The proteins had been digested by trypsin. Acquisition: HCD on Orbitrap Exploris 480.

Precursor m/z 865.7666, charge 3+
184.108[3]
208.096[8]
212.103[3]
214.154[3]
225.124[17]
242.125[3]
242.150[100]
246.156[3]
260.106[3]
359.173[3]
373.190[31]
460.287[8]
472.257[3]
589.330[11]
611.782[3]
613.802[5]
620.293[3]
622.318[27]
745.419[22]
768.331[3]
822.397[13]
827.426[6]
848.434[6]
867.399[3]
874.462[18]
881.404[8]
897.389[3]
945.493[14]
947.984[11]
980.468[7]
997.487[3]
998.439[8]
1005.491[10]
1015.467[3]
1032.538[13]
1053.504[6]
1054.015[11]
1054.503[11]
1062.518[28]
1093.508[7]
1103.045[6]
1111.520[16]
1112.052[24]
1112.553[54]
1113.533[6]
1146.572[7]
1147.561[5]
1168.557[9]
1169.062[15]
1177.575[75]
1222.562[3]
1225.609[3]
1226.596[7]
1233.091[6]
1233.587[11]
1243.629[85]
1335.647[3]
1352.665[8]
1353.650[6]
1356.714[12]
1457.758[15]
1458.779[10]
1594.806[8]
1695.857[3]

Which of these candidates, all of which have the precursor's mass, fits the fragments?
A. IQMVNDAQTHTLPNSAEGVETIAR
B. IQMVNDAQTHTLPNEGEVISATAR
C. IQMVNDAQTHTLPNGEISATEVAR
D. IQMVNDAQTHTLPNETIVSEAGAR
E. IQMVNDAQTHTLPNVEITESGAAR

Choice A, IQMVNDAQTHTLPNSAEGVETIAR. Matching the b and y ions to the spectrum gives 25 for A, 20 for B, 20 for C, 21 for D and 21 for E.

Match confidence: 0.99
Identified fragments: 246.156 y2 +AR; 460.287 y4 +TI; 589.330 y5 +E; 745.419 y7 +GV; 874.462 y8 +E; 945.493 y9 +A; 1032.538 y10 +S; 1146.572 y11 +N; 1243.629 y12 +P; 622.318 y12^2; 1356.714 y13 +L; 1457.758 y14 +T; 1594.806 y15 +H; 1695.857 y16 +T; 848.434 y16^2; 947.984 y18^2 +AQ; 1005.491 y19^2 +D; 1062.518 y20^2 +N; 1112.052 y21^2 +V; 1177.575 y22^2 +M; 242.150 b2 +IQ; 373.190 b3 +M; 472.257 b4 +V; 620.293 b11^2; 1352.665 b12 +L; 1225.609 y12-H2O; 1226.596 y12-NH3; 613.802 y12-NH3^2; 1053.504 y20-H2O^2; 1054.015 y20-NH3^2; 1103.045 y21-H2O^2; 1168.557 y22-H2O^2; 1169.062 y22-NH3^2; 1233.091 y23-NH3^2; 225.124 b2-NH3; 1222.562 b11-NH3; 611.782 b11-NH3^2; 1335.647 b12-NH3; 214.154 a2; 184.108 PN-CO internal; 212.103 PN internal; 260.106 QM internal; 359.173 QMV internal; 1112.553 y21^2 iso1; 1233.587 y23-NH3^2 iso1